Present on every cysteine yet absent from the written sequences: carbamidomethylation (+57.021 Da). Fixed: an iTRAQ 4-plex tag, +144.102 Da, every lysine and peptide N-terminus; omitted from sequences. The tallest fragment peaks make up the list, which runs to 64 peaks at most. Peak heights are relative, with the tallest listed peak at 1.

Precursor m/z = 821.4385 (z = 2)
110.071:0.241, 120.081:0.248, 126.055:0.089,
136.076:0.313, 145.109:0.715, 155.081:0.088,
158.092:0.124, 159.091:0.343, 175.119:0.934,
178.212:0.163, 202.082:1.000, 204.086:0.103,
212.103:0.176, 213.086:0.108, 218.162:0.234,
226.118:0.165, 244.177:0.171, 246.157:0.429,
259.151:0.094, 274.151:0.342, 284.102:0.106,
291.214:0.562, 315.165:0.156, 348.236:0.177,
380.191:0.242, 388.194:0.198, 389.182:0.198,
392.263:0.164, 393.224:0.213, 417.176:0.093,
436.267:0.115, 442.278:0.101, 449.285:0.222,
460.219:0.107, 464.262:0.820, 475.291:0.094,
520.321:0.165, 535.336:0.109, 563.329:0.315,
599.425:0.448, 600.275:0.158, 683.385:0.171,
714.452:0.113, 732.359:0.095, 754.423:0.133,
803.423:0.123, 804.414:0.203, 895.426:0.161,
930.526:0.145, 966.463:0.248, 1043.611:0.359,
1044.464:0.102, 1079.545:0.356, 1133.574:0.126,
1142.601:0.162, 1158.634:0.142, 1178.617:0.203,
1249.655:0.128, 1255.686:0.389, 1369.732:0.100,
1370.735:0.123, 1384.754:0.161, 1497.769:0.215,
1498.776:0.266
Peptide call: TFAVLAYSNVQER - secure
Modifications: only the fixed ones | Monoisotopic mass: 1640.8644 Da | Error: -1.2 ppm | Intensity explained: 38% | Backbone bonds with an ion: 8 of 12 | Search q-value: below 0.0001 | Protein: Protein cereblon (Crbn, Q8C7D2) | Protein positions: 122-134 | Species: Mus musculus | Neutral mass: 1640.862 Da | Residues the ladder does not order: S8-E12
Assignments: 120.081 immonium F; 136.076 immonium Y; 145.109 tag ion; 158.092 y1-NH3+; 175.119 y1+; 218.162 a1+; 246.157 b1+; 393.224 b2+; 436.267 a3+; 464.262 b3+; 535.336 a4+; 563.329 b4+; 732.359 y6+; 895.426 y7+; 966.463 y8+; 1079.545 y9+; 1178.617 y10+; 1249.655 y11+

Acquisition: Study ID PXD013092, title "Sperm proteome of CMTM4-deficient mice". The specimen is from Mus musculus. The sample: material: sperm; itraq mix: Cmtm4 knockout and wild type. Digestion of the proteins employed trypsin. The experiment used Q Exactive as its mass spectrometer.